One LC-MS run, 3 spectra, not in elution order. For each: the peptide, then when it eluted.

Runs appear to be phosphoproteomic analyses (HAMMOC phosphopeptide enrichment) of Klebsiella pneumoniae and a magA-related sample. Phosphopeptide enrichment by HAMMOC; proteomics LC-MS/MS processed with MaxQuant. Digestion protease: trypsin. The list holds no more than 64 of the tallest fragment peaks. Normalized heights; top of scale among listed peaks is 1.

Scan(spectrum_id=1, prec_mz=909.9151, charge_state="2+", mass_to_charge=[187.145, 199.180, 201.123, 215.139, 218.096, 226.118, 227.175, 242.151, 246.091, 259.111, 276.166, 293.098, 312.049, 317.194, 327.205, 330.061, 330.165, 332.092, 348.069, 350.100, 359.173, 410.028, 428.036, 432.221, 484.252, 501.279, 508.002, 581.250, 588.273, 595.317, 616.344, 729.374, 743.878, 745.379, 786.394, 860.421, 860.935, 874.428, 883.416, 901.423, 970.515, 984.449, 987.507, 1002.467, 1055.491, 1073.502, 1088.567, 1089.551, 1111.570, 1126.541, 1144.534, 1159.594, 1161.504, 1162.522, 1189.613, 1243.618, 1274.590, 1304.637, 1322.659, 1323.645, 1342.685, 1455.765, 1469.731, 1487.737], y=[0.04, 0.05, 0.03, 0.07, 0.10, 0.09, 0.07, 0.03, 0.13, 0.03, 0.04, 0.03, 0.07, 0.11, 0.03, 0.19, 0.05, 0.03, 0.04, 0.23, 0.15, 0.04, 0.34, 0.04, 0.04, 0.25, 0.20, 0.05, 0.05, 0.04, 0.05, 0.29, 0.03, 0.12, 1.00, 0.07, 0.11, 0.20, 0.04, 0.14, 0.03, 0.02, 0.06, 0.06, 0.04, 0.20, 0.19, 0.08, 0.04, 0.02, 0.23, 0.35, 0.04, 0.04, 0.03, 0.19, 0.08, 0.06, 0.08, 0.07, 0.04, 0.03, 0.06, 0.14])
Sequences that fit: {"DSM[Oxidation]FYATLEEAIDAAR": "very high"}
Marked peaks:
m/z 317.194: y3
m/z 432.221: y4
m/z 616.344: y6
m/z 745.379: y7
m/z 874.428: y8
m/z 987.507: y9
m/z 1088.567: y10
m/z 1159.594: y11
m/z 1322.659: y12
m/z 1469.731: y13
m/z 350.100: b3
m/z 1304.637: y12-H2O
m/z 332.092: b3-H2O
Recorded at 70.9 min

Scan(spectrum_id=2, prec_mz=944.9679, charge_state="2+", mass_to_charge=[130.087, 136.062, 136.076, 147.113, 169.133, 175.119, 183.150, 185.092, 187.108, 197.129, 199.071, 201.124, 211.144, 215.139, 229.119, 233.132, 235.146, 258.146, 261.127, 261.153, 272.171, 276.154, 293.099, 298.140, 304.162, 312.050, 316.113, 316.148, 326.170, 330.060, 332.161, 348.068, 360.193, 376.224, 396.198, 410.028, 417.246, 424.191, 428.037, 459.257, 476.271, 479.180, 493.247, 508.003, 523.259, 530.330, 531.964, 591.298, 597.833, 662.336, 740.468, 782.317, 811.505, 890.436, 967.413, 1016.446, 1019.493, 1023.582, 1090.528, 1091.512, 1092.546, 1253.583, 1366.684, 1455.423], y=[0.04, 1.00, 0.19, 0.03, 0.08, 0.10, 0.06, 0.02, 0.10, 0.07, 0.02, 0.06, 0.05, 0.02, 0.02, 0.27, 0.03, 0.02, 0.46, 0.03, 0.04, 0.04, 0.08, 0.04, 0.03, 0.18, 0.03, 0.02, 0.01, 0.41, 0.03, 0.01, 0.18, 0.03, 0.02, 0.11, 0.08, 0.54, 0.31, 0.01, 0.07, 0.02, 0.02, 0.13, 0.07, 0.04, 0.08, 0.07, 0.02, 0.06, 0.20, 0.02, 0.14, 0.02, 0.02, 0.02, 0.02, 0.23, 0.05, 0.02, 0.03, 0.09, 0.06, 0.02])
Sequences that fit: {"M[Oxidation]LYVIYAEDIADSLEK": "very high"}
Marked peaks:
m/z 147.113: y1
m/z 276.154: y2
m/z 476.271: y4
m/z 591.298: y5
m/z 662.336: y6
m/z 1019.493: y9
m/z 1090.528: y10
m/z 1253.583: y11
m/z 1366.684: y12
m/z 261.127: b2
m/z 424.191: b3
m/z 523.259: b4
m/z 130.087: y1-NH3
m/z 258.146: y2-H2O
m/z 197.129: b2-CH4SO
m/z 360.193: b3-CH4SO
m/z 459.257: b4-CH4SO
m/z 233.132: a2
m/z 396.198: a3
m/z 298.140: internal-DSL-H2O
m/z 316.113: internal-AED
m/z 316.148: internal-DSL
m/z 376.224: internal-LYV
m/z 479.180: internal-YAED
m/z 136.076: imm(Y)
Recorded at 68.7 min

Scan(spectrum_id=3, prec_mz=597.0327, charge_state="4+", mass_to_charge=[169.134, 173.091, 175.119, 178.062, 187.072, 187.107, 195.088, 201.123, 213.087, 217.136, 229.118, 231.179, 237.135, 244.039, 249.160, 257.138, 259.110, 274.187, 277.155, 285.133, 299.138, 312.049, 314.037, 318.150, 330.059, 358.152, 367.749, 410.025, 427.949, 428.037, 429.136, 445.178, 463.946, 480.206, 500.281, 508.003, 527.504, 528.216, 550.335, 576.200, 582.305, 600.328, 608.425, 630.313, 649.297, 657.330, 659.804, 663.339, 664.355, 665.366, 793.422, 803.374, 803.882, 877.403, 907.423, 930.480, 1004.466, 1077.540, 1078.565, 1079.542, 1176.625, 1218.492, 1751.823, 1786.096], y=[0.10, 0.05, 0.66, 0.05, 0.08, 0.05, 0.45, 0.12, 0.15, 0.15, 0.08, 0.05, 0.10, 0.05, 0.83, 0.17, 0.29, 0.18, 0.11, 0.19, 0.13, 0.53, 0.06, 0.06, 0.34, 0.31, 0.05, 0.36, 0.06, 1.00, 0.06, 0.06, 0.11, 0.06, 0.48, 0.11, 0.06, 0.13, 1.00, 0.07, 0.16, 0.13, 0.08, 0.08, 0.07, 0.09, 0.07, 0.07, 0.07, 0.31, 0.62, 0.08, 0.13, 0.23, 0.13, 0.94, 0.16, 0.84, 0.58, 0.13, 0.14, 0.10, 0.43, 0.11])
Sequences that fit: {"LYYGHFMC[Carbamidomethyl]HVFHQDYIVR": "very high"}
Marked peaks:
m/z 175.119: y1
m/z 274.187: y2
m/z 550.335: y4
m/z 665.366: y5
m/z 793.422: y6
m/z 930.480: y7
m/z 1077.540: y8
m/z 1176.625: y9
m/z 657.330: y10(2+)
m/z 1751.823: y13
m/z 649.297: y15(3+)
m/z 277.155: b2
m/z 249.160: a2
m/z 195.088: internal-GH
m/z 237.135: internal-HV
m/z 257.138: internal-HF-CO
m/z 285.133: internal-HF
m/z 358.152: internal-YGH
m/z 429.136: internal-MC[Carbamidomethyl]H
Recorded at 51.5 min